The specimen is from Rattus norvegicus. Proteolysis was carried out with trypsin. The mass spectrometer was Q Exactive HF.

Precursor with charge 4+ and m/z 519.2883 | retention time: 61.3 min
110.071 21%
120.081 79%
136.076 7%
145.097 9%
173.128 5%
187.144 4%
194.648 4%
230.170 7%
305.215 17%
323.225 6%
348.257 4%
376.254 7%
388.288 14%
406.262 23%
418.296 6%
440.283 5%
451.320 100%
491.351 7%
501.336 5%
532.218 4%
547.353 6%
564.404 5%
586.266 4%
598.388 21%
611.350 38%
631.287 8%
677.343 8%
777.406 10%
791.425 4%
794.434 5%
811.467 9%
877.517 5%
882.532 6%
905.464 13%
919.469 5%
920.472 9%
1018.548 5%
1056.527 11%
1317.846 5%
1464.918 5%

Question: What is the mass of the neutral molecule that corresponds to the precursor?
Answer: The calculation (m/z − 1.00728) × 4 returns 2073.124 Da.

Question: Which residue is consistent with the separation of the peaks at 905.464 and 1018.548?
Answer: The spacing of 113.084 matches leucine or isoleucine (L/I), whose residue mass is 113.084.

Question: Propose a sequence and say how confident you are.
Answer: NK(+304.21)DDQITLDEFK(+304.21)
Match confidence: 0.99
Not ruled out: none in contention

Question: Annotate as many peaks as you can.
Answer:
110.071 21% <?>
120.081 79% <imm. F>
136.076 7% <?>
145.097 9% <?>
173.128 5% <?>
187.144 4% <?>
194.648 4% <?>
230.170 7% <?>
305.215 17% <cleaved tag>
323.225 6% <?>
348.257 4% <?>
376.254 7% <?>
388.288 14% <?>
406.262 23% <?>
418.296 6% <?>
440.283 5% <?>
451.320 100% <y1>
491.351 7% <?>
501.336 5% <?>
532.218 4% <?>
547.353 6% <b2>
564.404 5% <?>
586.266 4% <?>
598.388 21% <y2>
611.350 38% <?>
631.287 8% <?>
677.343 8% <?>
777.406 10% <b4>
791.425 4% <K(+304.21)DDQ internal>
794.434 5% <?>
811.467 9% <?>
877.517 5% <?>
882.532 6% <?>
905.464 13% <b5>
919.469 5% <?>
920.472 9% <?>
1018.548 5% <b6>
1056.527 11% <?>
1317.846 5% <?>
1464.918 5% <?>

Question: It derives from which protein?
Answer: Visinin-like protein 1 (Vsnl1, P62762), residues 161 to 172.

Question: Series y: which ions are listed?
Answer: y1 and y2.

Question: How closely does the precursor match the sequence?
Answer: Calculated m/z 519.2883 implies an error of +0.1 ppm.

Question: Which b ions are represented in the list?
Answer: b2, b4, b5 and b6.